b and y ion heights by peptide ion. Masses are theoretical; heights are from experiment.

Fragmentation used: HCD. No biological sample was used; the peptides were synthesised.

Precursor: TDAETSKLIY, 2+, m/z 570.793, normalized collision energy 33
182.081 100% y1
217.082 98% b2
288.119 27% b3
295.165 12% y2
417.162 14% b4
518.209 4% b5
536.344 5% y4
605.241 7% b6
623.376 10% y5
724.424 15% y6
733.336 15% b7
846.420 71% b8
853.467 13% y7
924.504 13% y8
959.504 18% b9

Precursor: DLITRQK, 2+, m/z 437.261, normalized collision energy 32
147.113 3% y1
229.118 28% b2
266.664 2% y4²⁺
275.171 3% y2
323.206 24% y5²⁺
342.202 2% b3
379.748 9% y6²⁺
431.272 7% y3
532.320 89% y4
599.351 4% b5
645.404 100% y5
727.410 3% b6
758.488 3% y6

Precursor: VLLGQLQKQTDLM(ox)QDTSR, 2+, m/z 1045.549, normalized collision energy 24
213.160 11% b2
262.151 10% y2
363.199 73% y3
478.226 12% y4
511.324 33% b5
606.284 15% y5
624.408 31% b6
752.466 28% b7
753.320 22% y6
790.391 11% y13²⁺
854.420 23% y14²⁺
866.404 100% y7
880.561 26% b8
882.931 87% y15²⁺
939.473 91% y16²⁺
981.431 34% y8
996.015 19% y17²⁺
1008.620 39% b9
1082.478 51% y9
1109.668 17% b10
1210.537 77% y10
1224.695 93% b11
1337.779 16% b12
1338.632 54% y11
1466.690 35% y12
1484.814 13% b13
1579.774 24% y13
1727.900 49% b15

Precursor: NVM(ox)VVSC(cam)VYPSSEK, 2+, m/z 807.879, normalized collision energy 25
147.113 3% y1
214.119 20% b2
276.155 3% y2
361.154 72% b3
363.187 5% y3
450.219 5% y4
460.222 60% b4
547.272 96% y5
559.291 32% b5
578.271 2% y10²⁺
646.323 8% b6
701.323 37% y12²⁺
710.336 38% y6
750.857 5% y13²⁺
806.354 4% b7
809.404 11% y7
905.422 9% b8
969.435 25% y8
1056.467 100% y9
1068.485 11% b9
1155.535 68% y10
1165.538 4% b10
1254.604 35% y11
1401.639 23% y12

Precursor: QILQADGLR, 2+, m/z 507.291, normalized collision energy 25
175.119 9% y1
242.150 65% b2
288.203 2% y2
330.177 18% y6²⁺
345.224 35% y3
355.234 20% b3
386.719 41% y7²⁺
443.261 1% y8²⁺
460.251 35% y4
483.293 3% b4
531.289 100% y5
659.347 67% y6
772.431 95% y7
885.515 4% y8

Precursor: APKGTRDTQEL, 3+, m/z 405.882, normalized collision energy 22
132.102 19% y1
169.097 2% b2
261.145 2% y2
363.698 1% b7²⁺
414.222 4% b8²⁺
478.251 48% b9²⁺
542.773 100% b10²⁺

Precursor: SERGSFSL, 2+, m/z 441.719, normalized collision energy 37
132.102 100% y1
217.082 10% b2
219.134 52% y2
373.183 25% b3
376.172 10% b7²⁺
430.204 9% b4
510.256 2% y5
517.237 55% b5
664.305 57% b6
666.357 6% y6
751.337 33% b7

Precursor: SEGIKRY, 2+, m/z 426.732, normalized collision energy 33
182.081 17% y1
217.082 20% b2
274.103 12% b3
318.695 27% y5²⁺
336.195 5% b6²⁺
338.182 12% y2
383.216 9% y6²⁺
466.277 35% y3
579.361 9% y4
636.383 100% y5
765.425 5% y6

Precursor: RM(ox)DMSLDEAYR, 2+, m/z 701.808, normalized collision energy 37
175.119 96% y1
338.182 6% y2
409.219 46% y3
419.171 6% b3
538.262 100% y4
653.289 9% y5
766.373 9% y6
853.405 18% y7
865.354 11% b7
984.445 60% y8
994.397 9% b8
1099.472 21% y9

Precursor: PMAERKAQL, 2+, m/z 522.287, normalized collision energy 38
132.102 7% y1
229.101 20% b2
300.138 6% b3
357.192 4% b6²⁺
392.710 4% b7²⁺
408.240 3% y7²⁺
459.293 3% y4
473.761 7% y8²⁺
615.394 11% y5
713.376 9% b6
744.436 14% y6
784.413 7% b7
815.473 100% y7
912.472 4% b8
946.514 91% y8

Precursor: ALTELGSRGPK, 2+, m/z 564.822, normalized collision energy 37
147.113 6% y1
185.128 52% b2
244.166 4% y2
286.176 17% b3
301.187 7% y3
357.716 13% y7²⁺
415.219 7% b4
422.238 6% y8²⁺
457.288 3% y4
472.762 37% y9²⁺
529.304 9% y10²⁺
544.320 9% y5
585.324 2% b6
601.342 100% y6
714.426 88% y7
828.457 4% b8
843.468 46% y8
885.479 4% b9
944.516 80% y9
1057.600 1% y10

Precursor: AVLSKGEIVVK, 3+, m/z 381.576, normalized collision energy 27
147.113 23% y1
171.113 28% b2
173.128 9% y3²⁺
246.181 14% y2
345.250 4% y3
386.750 29% y7²⁺
430.266 49% y8²⁺
458.334 3% y4
486.808 100% y9²⁺
536.342 14% y10²⁺
587.376 2% y5
644.398 49% y6
772.493 22% y7
859.525 24% y8